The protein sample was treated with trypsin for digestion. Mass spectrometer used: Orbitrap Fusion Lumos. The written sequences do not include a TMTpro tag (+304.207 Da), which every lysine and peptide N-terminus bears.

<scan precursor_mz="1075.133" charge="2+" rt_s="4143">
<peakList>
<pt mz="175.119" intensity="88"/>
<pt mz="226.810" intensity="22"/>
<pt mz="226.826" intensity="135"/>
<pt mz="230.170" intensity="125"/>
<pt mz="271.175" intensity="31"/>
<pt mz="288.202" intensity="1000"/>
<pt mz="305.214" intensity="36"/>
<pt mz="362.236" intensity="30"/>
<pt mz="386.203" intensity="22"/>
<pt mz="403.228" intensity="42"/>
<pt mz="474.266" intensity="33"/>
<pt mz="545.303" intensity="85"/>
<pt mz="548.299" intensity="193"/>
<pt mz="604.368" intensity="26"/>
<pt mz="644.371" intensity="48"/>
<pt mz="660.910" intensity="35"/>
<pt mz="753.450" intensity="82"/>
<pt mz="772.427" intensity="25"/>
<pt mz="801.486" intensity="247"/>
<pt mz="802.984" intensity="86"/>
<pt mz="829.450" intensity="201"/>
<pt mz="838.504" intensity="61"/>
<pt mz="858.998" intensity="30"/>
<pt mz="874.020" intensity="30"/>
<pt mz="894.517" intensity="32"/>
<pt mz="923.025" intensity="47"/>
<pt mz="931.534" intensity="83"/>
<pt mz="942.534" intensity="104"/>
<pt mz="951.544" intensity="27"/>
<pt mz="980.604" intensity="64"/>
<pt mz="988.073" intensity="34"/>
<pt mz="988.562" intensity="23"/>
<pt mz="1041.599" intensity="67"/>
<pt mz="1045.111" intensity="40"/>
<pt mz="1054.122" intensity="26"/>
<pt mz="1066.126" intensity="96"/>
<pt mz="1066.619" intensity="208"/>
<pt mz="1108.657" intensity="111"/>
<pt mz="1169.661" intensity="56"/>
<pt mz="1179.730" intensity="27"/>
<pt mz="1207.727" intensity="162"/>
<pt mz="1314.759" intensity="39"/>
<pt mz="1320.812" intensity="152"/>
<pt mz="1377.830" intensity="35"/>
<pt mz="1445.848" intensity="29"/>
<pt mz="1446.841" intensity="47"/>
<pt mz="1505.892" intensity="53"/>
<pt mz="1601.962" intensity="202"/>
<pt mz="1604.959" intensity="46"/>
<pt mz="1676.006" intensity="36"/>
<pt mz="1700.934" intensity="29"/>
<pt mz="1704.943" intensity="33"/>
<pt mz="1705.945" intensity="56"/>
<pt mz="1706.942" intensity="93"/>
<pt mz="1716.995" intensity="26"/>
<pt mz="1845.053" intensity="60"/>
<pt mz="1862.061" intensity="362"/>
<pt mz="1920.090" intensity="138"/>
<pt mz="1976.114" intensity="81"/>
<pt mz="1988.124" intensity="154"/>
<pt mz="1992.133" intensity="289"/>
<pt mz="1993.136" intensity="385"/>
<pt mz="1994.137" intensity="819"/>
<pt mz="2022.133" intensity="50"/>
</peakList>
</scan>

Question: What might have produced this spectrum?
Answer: GADKQVIGQVAADLR
Match probability: 99%

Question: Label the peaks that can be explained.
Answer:
mz,ion
175.12,y_1
288.20,y_2
403.23,y_3
474.27,y_4
545.30,y_5
644.37,y_6
772.43,y_7
829.45,y_8
942.53,y_9
1041.60,y_10
1169.66,y_11
1601.96,y_12
801.49,y_12++
1717.00,y_13
859.00,y_13++
894.52,y_14++
362.24,b_1
548.30,b_3
980.60,b_4
1108.66,b_5
1207.73,b_6
1320.81,b_7
660.91,b_7++
1377.83,b_8
1505.89,b_9
753.45,b_9++
1604.96,b_10
802.98,b_10++
1676.01,b_11
838.50,b_11++
874.02,b_12++
1862.06,b_13
931.53,b_13++
988.07,b_14++
271.18,y_2-NH3
386.20,y_3-NH3
923.03,b_13-NH3++
1179.73,a_6
1066.13,p-H2O++
1066.62,p-NH3++
305.21,cleaved tag